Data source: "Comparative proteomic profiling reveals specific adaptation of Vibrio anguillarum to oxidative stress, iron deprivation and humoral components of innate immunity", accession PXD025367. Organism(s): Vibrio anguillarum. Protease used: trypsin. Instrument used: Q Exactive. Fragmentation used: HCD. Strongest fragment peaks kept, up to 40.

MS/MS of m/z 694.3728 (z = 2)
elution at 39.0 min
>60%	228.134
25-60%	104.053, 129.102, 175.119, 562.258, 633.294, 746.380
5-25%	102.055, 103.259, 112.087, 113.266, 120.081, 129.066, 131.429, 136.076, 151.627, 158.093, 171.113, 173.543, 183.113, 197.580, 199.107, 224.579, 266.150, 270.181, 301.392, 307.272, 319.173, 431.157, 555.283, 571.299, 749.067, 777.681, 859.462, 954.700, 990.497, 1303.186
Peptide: AGVLGMILAGGEGSR
Conf.: 99%
Modifications: none | Molecular formula: C58H102N18O19S | Monoisotopic mass: 1386.7289 Da | Precursor mass error: +1.5 ppm | Matched intensity: 63% | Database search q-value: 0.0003 | Neutral mass: 1386.731 Da
Assigned peaks:
imm. E 102.055
imm. M 104.053
imm. R-NH3 112.087
b2 129.066
y1-NH3 158.093
internal LG 171.113
y1 175.119
b3 228.134
internal GVL 270.181
y3 319.173
y6 562.258
y7 633.294
y8 746.380
y9 859.462
y10 990.497